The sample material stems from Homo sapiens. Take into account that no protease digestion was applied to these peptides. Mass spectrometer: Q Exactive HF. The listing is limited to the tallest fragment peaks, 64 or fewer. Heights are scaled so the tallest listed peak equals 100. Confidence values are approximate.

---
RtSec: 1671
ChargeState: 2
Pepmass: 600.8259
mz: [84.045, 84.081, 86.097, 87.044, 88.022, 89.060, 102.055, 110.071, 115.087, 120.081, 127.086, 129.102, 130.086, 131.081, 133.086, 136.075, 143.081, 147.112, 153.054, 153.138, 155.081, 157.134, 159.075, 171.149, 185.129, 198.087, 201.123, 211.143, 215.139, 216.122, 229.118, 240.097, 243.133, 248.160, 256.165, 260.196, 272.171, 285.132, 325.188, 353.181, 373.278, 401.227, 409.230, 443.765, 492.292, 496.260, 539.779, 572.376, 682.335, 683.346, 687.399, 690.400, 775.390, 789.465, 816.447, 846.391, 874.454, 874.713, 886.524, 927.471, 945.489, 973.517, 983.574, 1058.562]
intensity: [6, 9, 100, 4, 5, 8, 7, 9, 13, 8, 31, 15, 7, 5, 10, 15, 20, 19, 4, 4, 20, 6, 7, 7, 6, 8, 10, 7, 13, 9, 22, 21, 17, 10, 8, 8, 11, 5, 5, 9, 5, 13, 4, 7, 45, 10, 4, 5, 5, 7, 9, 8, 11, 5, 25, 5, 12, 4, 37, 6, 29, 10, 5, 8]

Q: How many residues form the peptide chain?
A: 11 residues long.

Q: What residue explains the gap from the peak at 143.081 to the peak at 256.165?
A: The spacing comes out at 113.084. That corresponds to leucine or isoleucine (L/I), residue mass 113.084.

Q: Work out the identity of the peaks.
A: 84.05 immonium E-H2O, 84.08 immonium K-NH3, 86.10 immonium L/I, 102.06 immonium E, 115.09 a2+, 129.10 y1-H2O+, 130.09 y1-NH3+, 143.08 b2+, 147.11 y1+, 256.17 b3+, 260.20 y2+, 373.28 y3+, 572.38 y5+, 687.40 y6+, 816.45 y7+, 927.47 y8-H2O+, 945.49 y8+, 1058.56 y9+

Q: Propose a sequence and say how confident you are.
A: {"AALEEDAQILK": "confident, 99%"}

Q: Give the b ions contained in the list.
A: b2 and b3.

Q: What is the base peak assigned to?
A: The peak at m/z 86.097 is the ion immonium L/I, which here means the immonium ion of leucine or isoleucine.